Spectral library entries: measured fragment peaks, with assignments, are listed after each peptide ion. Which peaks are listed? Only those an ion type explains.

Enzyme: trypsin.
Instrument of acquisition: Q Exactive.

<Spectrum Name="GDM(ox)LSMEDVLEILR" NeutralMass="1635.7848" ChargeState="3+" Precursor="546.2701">
<mz>102.055 104.053 158.092 175.118 320.089 376.116 401.286 405.178 433.173 456.204 463.146 512.316 520.213 530.328 643.413 651.248 742.479 857.508 895.313 986.538 994.379</mz>
<height>34 36 7 57 8 4 51 6 7 6 6 9 9 100 71 5 6 14 10 6 4</height>
<annotation>"immonium E" "immonium M" "y1-NH3" "y1" "b3" "MED internal" "y3" "a4" "b4" "b5-CH4SO" "SMED internal" "y4-H2O" "b5" "y4" "y5" "b6" "y6" "y7" "b8" "y8" "b9"</annotation>
</Spectrum>
Est. probability: 0.99

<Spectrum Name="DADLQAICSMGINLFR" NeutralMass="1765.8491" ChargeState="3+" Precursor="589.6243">
<mz>101.071 104.053 120.081 158.092 159.075 175.119 187.070 302.099 322.188 357.178 387.190 415.182 417.226 428.212 435.268 532.282 549.313 614.273 719.423 850.459 937.484 1040.502</mz>
<height>16 77 53 12 73 41 60 19 13 14 15 16 10 18 14 24 100 44 61 16 27 42</height>
<annotation>"immonium Q" "immonium M" "immonium F" "y1-NH3" "a2" "y1" "b2" "b3" "y2" "DLQ internal" "a4" "b4" "y7-NH3^2" "ADLQ internal" "y3" "y4-NH3" "y4" "b6" "y6" "y7" "y8" "y9"</annotation>
</Spectrum>
Est. probability: 0.99

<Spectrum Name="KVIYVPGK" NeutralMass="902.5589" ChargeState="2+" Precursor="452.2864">
<mz>101.108 129.102 130.086 136.075 147.112 186.124 200.176 204.134 210.160 211.144 228.171 301.187 341.255 376.223 400.256 487.291 563.320 575.391 603.388 676.403 775.477</mz>
<height>4 100 12 4 19 4 2 15 3 6 3 16 1 10 9 2 5 2 5 8 3</height>
<annotation>"a1" "y1-H2O" "y1-NH3" "immonium Y" "y1" "y2-H2O" "a2" "y2" "b2-H2O" "b2-NH3" "b2" "y3" "b3" "VIY internal" "y4" "b4-NH3" "y5" "a5" "b5" "y6" "y7"</annotation>
</Spectrum>
Est. probability: 0.99